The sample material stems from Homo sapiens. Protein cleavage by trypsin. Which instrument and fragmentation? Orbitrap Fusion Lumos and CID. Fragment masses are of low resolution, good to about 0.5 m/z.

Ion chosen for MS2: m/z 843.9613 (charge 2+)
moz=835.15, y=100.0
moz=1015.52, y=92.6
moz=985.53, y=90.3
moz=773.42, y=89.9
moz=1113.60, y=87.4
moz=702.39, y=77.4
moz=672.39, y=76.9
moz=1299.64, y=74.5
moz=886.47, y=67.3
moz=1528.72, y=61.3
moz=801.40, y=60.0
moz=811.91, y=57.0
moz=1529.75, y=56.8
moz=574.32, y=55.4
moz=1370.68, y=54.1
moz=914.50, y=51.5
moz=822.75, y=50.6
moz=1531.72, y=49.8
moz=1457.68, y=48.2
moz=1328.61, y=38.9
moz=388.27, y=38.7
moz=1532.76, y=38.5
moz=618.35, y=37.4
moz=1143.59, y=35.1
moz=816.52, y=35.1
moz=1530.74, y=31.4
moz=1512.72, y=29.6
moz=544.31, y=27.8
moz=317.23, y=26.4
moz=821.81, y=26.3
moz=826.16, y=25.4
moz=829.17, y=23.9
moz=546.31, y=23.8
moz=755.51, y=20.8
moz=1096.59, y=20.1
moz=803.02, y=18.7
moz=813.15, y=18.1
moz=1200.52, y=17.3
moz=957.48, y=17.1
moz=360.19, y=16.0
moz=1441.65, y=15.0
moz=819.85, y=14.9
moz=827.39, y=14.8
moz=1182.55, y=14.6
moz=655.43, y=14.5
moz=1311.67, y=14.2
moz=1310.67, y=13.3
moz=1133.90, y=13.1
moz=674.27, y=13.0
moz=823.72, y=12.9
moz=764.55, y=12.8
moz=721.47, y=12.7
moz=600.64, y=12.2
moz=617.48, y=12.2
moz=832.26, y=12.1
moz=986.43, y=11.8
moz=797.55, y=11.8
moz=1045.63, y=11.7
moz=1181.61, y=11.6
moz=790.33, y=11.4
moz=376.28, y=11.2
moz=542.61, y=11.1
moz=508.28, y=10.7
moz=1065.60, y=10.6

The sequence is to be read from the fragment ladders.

The precursor at m/z 843.9613, charge 2+, has a neutral mass of 1685.908 Da.

y-ion series, C-terminus onward, starting at 19.018 (water plus a proton):
y 544.31: +525.29 = an unresolved gap
y 672.39: +128.08 = Q
y 801.40: +129.01 = E
y 914.50: +113.10 = L/I
y 985.53: +71.03 = A
y 1113.60: +128.07 = Q
y 1299.64: +186.04 = W
y 1370.68: +71.04 = A
MH+ - last y ion: 316.24 = S with the terminal +229.16

The b-ion series, read from the N-terminus, with a start of 1.007 (one proton):
b1 317.23: +316.22 = S with the terminal +229.16
b2 388.27: +71.04 = A
b3 574.32: +186.05 = W
b4 702.39: +128.07 = Q
b5 773.42: +71.03 = A
b6 886.47: +113.05 = L/I
b7 1015.52: +129.05 = E
b8 1143.59: +128.07 = Q
b9 1200.52: +56.93 = G
b10 1328.61: +128.09 = Q
b11 1441.65: +113.04 = L/I
b12 1512.72: +71.07 = A
Step from the last b ion to MH+ less water: 156.18 = R

With a calculated mass of 1685.905 Da, [+229.1629]-SAWQALEQGQLAR is the matched peptide. Note that the steps do not separate L from I.

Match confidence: confident
Peak assignments:
544.31,y5
672.39,y6
801.40,y7
914.50,y8
985.53,y9
1113.60,y10
1299.64,y11
1370.68,y12
317.23,b1
388.27,b2
574.32,b3
702.39,b4
773.42,b5
886.47,b6
1015.52,b7
1143.59,b8
1200.52,b9
1328.61,b10
1441.65,b11
1512.72,b12
655.43,y6-NH3
1096.59,y10-NH3
755.51,b5-H2O
1182.55,b9-H2O
1310.67,b10-H2O
1311.67,b10-NH3
360.19,a2
546.31,a3
835.15,p-H2O²⁺
986.43,y9+i